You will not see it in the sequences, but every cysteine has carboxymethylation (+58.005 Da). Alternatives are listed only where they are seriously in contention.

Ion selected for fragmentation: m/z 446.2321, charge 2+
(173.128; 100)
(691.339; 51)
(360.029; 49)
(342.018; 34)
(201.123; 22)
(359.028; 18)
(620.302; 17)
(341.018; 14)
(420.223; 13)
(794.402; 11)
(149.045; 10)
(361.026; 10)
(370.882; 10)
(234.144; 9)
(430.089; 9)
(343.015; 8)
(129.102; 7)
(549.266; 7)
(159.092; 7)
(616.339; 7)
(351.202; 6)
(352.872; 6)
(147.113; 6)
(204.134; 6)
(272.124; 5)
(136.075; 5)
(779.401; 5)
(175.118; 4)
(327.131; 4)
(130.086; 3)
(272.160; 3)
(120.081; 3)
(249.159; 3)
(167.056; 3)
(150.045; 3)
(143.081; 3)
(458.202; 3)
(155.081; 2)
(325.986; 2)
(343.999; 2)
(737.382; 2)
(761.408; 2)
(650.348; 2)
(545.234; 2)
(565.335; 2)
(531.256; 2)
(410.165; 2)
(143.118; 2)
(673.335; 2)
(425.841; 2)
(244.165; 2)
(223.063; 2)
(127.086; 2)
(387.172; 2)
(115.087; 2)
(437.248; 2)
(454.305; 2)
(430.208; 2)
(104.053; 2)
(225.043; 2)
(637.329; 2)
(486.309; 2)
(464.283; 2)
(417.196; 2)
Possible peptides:
  SLAAEWSK (prob. 99%)
Formula: C40H62N10O13
Calculated mass: 890.4498 Da
Mass error: -0.2 ppm
Intensity explained: 49%
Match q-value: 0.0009
Residues whose order the peaks leave open: S1-L2
Fragment annotation:
| m/z | ion |
|---|---|
| 173.128 | a2 |
| 691.339 | y6 |
| 201.123 | b2 |
| 620.302 | y5 |
| 420.223 | y3 |
| 234.144 | y2 |
| 129.102 | y1-18 |
| 549.266 | y4 |
| 159.092 | Imm-W |
| 147.113 | y1 |
| 272.124 | internal-AAE |
| 130.086 | y1-17 |
| 272.160 | b3 |
| 143.081 | internal-AA |
| 458.202 | internal-AAEW |
| 531.256 | y4-18 |
| 673.335 | y6-18 |
| 244.165 | a3 |
| 115.087 | internal-AA-28 |

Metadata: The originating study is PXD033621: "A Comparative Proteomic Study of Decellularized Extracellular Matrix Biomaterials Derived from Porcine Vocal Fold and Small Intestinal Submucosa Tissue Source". Sample origin: Sus scrofa. Recorded for this sample: material: vocal fold; treatment: native (not decellularized). The digestion used trypsin. Analysis was carried out on Orbitrap Fusion.